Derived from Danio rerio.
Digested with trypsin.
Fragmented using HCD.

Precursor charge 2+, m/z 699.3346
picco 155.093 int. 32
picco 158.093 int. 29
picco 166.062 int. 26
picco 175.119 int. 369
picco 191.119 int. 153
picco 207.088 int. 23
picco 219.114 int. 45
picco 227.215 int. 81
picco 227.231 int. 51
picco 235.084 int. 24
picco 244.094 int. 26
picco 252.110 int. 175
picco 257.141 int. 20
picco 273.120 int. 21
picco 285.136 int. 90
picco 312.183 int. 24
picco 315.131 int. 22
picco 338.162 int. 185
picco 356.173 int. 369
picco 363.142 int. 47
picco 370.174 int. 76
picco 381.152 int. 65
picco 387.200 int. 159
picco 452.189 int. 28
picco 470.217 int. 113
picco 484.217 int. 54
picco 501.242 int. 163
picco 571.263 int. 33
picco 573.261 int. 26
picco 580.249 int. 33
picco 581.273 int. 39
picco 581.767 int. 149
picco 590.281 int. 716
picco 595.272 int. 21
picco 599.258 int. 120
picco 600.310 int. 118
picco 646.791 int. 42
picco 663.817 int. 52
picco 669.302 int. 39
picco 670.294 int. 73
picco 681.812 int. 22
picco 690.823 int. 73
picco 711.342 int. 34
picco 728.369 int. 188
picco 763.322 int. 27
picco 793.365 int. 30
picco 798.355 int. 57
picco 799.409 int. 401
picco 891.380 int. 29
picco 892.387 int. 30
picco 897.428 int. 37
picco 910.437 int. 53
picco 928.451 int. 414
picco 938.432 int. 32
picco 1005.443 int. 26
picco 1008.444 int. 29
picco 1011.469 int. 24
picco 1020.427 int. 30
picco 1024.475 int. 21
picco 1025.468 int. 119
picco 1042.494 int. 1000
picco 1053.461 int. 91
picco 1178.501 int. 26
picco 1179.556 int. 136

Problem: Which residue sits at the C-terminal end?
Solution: R = arginine.

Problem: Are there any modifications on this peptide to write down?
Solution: No.

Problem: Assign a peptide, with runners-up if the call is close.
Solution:
1) AFHNEAQVNPDR - 0.99

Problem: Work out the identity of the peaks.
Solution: 1042.494 y9, 590.281 y10^2, 928.451 y8, 799.409 y7, 175.119 y1, 356.173 b3, 728.369 y6, 338.162 b3-18, 252.110 int HN, 501.242 y4, 387.200 y3, 191.119 a2, 581.767 y10-17^2, 1179.556 y10, 599.258 b5, 1025.468 y9-17, 600.310 y5, 470.217 b4, 285.136 int FH, 370.174 y3-17, 690.823 prec-17^2, 670.294 b6, 381.152 int HNE, 798.355 b7, 484.217 y4-17, 910.437 y8-18, 663.817 y11^2, 363.142 int HNE-18, 219.114 b2, 581.273 y10-18^2, 897.428 b8, 711.342 y6-17, 571.263 a5, 158.093 y1-17, 452.189 int HNEA, 244.094 int NE, 1011.469 b9, 315.131 int NEA, 273.120 y2-17, 1024.475 y9-18, 257.141 int FH-28

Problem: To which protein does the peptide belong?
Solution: T-complex protein 1 subunit alpha (tcp1, Q9W792), residues 470 to 481.

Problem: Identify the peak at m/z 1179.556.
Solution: The ion observed at m/z 1179.556 is y10. It represents the last 10 residues (HNEAQVNPDR), charge 1+.